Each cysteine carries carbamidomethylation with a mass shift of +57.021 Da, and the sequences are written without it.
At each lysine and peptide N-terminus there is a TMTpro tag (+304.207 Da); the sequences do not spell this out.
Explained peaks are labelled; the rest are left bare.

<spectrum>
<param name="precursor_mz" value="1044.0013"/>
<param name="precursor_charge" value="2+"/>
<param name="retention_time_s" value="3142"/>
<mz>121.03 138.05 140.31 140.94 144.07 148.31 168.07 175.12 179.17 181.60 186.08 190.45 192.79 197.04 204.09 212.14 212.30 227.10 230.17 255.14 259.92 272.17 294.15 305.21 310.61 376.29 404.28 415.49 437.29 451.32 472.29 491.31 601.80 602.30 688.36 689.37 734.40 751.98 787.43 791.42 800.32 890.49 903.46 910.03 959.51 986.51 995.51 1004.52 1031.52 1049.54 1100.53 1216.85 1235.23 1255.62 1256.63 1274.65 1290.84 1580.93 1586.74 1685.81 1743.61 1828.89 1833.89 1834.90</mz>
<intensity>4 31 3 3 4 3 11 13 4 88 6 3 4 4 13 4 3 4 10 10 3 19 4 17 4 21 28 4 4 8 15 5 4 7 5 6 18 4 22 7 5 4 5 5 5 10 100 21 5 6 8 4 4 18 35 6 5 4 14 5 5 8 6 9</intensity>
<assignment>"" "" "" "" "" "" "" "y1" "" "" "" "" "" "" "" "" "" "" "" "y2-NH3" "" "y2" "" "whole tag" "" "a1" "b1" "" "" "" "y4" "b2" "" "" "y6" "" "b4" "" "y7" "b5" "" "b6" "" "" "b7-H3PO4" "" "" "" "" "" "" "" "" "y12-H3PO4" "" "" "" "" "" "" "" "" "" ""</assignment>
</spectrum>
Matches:
1. VSQDGVS[+79.9663]QDVSETVPR | 99%
Modified residues: phosphorylation on S7; Monoisotopic mass: 2085.9904 Da; Backbone bonds with an ion: 10 of 15; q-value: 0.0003; Precursor neutral mass: 2085.988 Da; Order taken from the database: Q3-D4, S7-D9, S11-E12, T13-V14

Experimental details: Origin (species): Mus musculus. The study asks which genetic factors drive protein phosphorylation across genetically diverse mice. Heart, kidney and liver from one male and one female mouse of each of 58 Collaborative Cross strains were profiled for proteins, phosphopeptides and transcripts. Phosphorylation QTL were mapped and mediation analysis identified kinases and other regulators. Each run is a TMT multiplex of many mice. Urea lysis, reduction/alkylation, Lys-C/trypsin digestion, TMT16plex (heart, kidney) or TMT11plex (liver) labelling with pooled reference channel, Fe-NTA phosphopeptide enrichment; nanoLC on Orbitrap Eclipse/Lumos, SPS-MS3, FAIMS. Recorded for this sample: strain: Collaborative Cross strains (mixed in multiplex); material: heart; treatment: fasted 6 hours; extract: Fe-NTA phosphopeptide enrichment; multiplexed samples: male and female mice of 58 Collaborative Cross strains plus pooled reference. Digestion: trypsin. The spectra were recorded with HCD fragmentation.